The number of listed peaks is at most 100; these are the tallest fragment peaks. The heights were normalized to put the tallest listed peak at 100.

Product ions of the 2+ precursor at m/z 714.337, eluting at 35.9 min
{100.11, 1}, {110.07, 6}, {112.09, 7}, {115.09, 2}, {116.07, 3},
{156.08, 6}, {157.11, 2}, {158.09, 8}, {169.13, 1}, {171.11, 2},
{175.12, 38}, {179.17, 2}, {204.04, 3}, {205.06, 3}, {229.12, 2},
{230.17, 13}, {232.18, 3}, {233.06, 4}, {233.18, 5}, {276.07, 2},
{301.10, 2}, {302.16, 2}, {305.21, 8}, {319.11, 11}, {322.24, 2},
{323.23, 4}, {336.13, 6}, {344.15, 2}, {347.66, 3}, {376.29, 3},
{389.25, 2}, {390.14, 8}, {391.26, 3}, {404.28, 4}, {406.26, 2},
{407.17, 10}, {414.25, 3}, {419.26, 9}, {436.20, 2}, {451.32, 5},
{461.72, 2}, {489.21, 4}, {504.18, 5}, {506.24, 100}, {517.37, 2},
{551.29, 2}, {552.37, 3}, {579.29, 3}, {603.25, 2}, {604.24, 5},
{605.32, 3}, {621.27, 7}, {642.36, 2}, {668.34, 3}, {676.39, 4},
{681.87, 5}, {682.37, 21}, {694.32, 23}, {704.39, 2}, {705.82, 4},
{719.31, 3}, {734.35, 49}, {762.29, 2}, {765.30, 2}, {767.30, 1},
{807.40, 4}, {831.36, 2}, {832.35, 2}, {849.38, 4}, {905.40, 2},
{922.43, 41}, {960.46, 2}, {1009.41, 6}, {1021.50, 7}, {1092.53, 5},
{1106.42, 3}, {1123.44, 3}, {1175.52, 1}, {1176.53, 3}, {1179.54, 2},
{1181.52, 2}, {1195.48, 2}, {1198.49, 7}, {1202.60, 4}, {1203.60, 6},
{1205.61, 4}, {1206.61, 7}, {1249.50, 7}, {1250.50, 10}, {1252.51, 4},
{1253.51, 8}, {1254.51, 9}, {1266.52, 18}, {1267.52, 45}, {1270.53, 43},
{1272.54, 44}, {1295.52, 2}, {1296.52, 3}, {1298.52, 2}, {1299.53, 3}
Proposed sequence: unknown
Observed mass: 1426.659 Da

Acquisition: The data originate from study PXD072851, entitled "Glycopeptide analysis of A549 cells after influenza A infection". Sample details: organism: Homo sapiens; influenza A virus; strain: A549; material: cells; fraction: F14. The peptides come from proteins digested with trypsin. The spectra were recorded with HCD fragmentation.